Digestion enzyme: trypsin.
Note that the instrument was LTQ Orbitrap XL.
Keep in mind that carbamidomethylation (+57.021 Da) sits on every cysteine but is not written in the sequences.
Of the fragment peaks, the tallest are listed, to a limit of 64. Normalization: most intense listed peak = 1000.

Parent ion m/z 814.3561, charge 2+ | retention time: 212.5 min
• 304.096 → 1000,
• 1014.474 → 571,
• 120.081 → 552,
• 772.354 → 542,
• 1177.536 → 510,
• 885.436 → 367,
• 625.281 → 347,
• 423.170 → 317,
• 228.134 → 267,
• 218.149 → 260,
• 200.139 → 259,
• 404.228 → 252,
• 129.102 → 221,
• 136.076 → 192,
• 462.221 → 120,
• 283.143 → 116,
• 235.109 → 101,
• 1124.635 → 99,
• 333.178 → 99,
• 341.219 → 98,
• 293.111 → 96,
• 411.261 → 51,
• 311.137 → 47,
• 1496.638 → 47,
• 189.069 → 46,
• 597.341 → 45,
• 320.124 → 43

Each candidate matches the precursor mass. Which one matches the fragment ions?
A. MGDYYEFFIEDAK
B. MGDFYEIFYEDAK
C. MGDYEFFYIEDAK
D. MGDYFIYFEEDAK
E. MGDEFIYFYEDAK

B (MGDFYEIFYEDAK). Compare the matched b and y ions: 6 for A, 11 for B, 7 for C, 7 for D and 8 for E.

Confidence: fairly high, 90%
Interpreted peaks: 120.08 -> imm. F, 129.10 -> y1-H2O, 136.08 -> imm. Y, 189.07 -> b2, 200.14 -> y2-H2O, 218.15 -> y2, 283.14 -> internal FY-CO, 293.11 -> internal YE, 304.10 -> b3, 311.14 -> internal FY, 320.12 -> internal GDF, 333.18 -> y3, 462.22 -> y4, 625.28 -> y5, 772.35 -> y6, 885.44 -> y7, 1014.47 -> y8, 1177.54 -> y9, 1496.64 -> y12